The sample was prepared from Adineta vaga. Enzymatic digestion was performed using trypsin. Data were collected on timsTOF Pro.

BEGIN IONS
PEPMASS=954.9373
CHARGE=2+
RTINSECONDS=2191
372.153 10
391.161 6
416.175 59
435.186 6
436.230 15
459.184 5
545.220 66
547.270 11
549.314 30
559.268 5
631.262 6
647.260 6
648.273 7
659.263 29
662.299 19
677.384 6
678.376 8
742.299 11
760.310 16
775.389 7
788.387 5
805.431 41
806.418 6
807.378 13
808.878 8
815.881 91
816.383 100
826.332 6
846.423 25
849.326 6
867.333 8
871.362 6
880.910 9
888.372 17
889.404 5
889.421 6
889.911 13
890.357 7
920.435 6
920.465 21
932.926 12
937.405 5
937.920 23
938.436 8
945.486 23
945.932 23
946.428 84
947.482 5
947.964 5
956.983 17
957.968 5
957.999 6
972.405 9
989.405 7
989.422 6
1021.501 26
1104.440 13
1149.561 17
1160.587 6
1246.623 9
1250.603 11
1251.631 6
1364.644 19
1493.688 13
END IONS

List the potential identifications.
MFHENTQTDQQLFNR, very strong

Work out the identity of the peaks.
372.15  int DQQ
416.18  b3
436.23  y3
545.22  b4
549.31  y4
631.26  a5
659.26  b5
677.38  y5
742.30  b6-H2O
760.31  b6
805.43  y6
807.38  y13-NH3(2+)
815.88  y13(2+)
816.38  y13(2+) 13C
880.91  y14-NH3(2+)
888.37  b7
889.42  y14(2+)
920.47  y7
945.93  precursor-H2O(2+)
946.43  precursor-NH3(2+)
972.41  b8-NH3
989.42  b8
1021.50  y8
1104.44  b9
1149.56  y9
1250.60  y10
1364.64  y11
1493.69  y12

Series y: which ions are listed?
y3, y4, y5, y6, y7, y8, y9, y10, y11, y12, y13 and y14.